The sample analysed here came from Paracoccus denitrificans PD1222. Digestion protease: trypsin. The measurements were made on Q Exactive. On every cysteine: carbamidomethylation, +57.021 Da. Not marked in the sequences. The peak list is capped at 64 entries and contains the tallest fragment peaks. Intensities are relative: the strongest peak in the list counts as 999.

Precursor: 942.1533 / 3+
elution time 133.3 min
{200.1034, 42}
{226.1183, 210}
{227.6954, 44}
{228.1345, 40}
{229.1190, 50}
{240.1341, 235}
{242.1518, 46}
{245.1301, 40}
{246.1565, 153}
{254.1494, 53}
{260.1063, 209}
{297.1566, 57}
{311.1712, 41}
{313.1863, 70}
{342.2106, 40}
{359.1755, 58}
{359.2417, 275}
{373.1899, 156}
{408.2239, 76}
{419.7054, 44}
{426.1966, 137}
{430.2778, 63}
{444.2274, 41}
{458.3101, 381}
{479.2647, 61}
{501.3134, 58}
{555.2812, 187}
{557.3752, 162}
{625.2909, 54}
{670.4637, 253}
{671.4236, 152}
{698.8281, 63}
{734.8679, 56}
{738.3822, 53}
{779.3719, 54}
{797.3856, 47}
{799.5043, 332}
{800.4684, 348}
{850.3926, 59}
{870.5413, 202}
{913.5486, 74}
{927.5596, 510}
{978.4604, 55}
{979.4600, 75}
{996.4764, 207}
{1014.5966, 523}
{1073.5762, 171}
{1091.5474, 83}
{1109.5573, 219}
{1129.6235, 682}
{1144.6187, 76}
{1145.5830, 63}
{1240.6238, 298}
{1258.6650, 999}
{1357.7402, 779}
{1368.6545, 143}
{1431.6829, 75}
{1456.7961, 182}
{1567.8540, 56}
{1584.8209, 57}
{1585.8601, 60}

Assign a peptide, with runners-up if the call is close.
ENKPQAEAQLMQVVEDSGAELVVLAR
Assignment confidence: confident

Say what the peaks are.
y2	246.16
y3	359.24
y4	458.31
y5	557.38
y6	670.46
y7	799.50
y8	870.54
y9	927.56
y10	1014.60
y11	1129.62
y12	1258.67
y13	1357.74
y14	1456.80
b7	797.39
b9	996.48
b10	1109.56
b10(2+)	555.28
b12	1368.65
y3-NH3	342.21
y15-NH3	1567.85
b4-H2O(2+)	226.12
b7-H2O	779.37
b8-NH3(2+)	426.20
b9-H2O	978.46
b9-NH3	979.46
b10-H2O	1091.55
internal QA	200.10
internal QV	228.13
internal VE	229.12
internal QL	242.15
internal LM	245.13
internal MQ	260.11
internal PQA	297.16
internal AQL	313.19
internal MQV	359.18
internal QLM	373.19
internal AQLM	444.23
internal PQAEAQ	625.29

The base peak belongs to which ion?
m/z: 1258.6650 | Ion: y12 | Description: the last 12 residues (EDSGAELVVLAR), charge 1+

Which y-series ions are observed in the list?
y2, y3, y4, y5, y6, y7, y8, y9, y10, y11, y12, y13 and y14.

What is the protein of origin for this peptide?
Formyltetrahydrofolate deformylase (purU, A1B5A6), residues 144 to 169.